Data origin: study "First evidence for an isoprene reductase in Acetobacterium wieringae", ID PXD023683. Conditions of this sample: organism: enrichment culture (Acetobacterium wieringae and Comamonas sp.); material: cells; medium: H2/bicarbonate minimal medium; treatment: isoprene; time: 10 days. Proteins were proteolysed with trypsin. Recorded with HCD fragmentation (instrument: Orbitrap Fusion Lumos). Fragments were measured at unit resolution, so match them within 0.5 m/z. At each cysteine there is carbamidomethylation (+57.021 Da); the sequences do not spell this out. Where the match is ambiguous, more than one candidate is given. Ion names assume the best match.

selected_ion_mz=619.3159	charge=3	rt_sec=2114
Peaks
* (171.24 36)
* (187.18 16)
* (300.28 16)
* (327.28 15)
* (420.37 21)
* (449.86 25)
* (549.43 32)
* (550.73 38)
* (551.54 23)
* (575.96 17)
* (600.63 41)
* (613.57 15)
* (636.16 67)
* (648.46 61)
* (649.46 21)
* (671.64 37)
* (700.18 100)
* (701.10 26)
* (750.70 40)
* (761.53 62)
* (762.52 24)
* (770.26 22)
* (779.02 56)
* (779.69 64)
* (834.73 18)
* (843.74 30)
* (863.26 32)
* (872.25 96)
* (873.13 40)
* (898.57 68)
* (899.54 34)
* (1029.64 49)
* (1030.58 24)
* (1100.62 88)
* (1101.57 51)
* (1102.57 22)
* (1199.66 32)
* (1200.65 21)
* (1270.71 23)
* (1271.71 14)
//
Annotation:
420.37	y4
549.43	y5 +E
648.46	y6 +V
761.53	y7 +L
898.57	y8 +H
449.86	y8^2
1029.64	y9 +M
1100.62	y10 +A
550.73	y10^2
1199.66	y11 +V
600.63	y11^2
1270.71	y12 +A
636.16	y12^2
671.64	y13^2 +A
700.18	y14^2 +G
750.70	y15^2 +T
779.02	y16^2 +G
843.74	y17^2 +E
872.25	y18^2 +G
171.24	b2 +LG
300.28	b3 +E
834.73	y17-H2O^2
613.57	parent-H2O^3
649.46	y6 M+1
899.54	y8 M+1
1030.58	y9 M+1
1101.57	y10 M+1
1200.65	y11 M+1
1271.71	y12 M+1
Shortlist:
1) LGEGTGAAVAMHLVESSAR: 0.99
Modified residues: none; Mass error: +0.0 ppm; Matched intensity: 80%; Bond coverage: 15 of 18; Neutral mass: 1854.926 Da; Residues whose order the peaks leave open: S16-R19